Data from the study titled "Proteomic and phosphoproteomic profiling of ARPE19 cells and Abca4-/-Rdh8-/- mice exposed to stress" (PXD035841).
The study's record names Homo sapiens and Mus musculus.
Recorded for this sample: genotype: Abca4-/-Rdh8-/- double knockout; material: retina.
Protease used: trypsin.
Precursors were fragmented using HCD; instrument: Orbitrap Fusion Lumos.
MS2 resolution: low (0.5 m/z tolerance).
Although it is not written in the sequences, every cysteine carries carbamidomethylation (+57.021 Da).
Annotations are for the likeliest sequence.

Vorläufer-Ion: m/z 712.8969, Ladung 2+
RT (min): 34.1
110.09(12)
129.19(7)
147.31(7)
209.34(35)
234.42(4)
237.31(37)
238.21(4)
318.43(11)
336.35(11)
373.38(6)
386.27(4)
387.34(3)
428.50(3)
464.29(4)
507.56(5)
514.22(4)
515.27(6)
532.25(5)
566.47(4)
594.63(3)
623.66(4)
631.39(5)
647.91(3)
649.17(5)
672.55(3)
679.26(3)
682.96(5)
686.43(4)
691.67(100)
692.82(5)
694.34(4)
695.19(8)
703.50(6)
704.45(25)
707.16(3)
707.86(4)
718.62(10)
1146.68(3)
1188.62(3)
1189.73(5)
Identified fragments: {"147.31": "y1 +K", "532.25": "y4 +QQE", "631.39": "y5 +V", "718.62": "y6 +S", "1188.62": "y10", "237.31": "b2 +HV", "336.35": "b3 +V", "507.56": "b4 +K[+43.0058]", "594.63": "b5 +S", "129.19": "y1-H2O", "386.27": "y3-H2O", "515.27": "y4-NH3", "318.43": "b3-H2O", "209.34": "a2", "566.47": "a5"}
Candidate sequences:
#1 HVVK[+43.0058]SISVQQEK 85%
#2 something else 15%
Modifications: carbamylation on K4 | Chemical formula: C61H105N19O20 | Calculated monoisotopic mass: 1423.7783 Da | Species: Mus musculus